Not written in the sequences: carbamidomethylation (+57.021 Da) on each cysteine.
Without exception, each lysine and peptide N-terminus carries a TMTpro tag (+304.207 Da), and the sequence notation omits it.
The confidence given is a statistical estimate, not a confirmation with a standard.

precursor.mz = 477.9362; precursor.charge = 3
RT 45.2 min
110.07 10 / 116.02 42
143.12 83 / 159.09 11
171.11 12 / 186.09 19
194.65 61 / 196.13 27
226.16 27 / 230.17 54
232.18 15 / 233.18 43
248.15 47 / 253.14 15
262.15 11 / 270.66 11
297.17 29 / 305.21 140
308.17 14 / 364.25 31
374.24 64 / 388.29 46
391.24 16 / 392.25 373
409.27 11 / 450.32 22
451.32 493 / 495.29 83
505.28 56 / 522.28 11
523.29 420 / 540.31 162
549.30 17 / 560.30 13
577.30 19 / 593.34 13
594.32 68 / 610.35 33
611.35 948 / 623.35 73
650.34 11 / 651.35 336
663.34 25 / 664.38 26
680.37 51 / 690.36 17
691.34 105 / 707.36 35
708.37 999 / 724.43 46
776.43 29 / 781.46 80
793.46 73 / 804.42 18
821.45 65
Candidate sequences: {"SMQGLCK": "secure"}
Cleavages seen: 6 of 6; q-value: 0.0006; Source protein: Solute carrier family 25 member 3 (Slc25a3, P16036); Position in protein: 125-131; Cleavage: one end was not made by the enzyme; Order not fixed by the main ion series: none
Explained peaks:
143.12,internal-GL-CO
171.11,internal-GL
186.09,internal-QG
226.16,y1++
305.21,whole tag
364.25,a1
392.25,b1
451.32,y1
495.29,a2
505.28,b2-H2O
523.29,b2
593.34,y2-H2O
594.32,y2-NH3
611.35,y2
623.35,a3
651.35,b3
680.37,a4
690.36,b4-H2O
691.34,b4-NH3
708.37,b4
724.43,y3
781.46,y4
793.46,a5
804.42,b5-NH3
821.45,b5

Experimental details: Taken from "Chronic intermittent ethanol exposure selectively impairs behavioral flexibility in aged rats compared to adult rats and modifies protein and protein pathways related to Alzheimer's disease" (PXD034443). The sample was taken from Rattus norvegicus. Experimental condition: material: hippocampus; time: aged (70 weeks old at start); tmt mix: ethanol gavage and water gavage rats; fraction: 11. Digestion enzyme: trypsin. The instrument in this experiment was Q Exactive HF.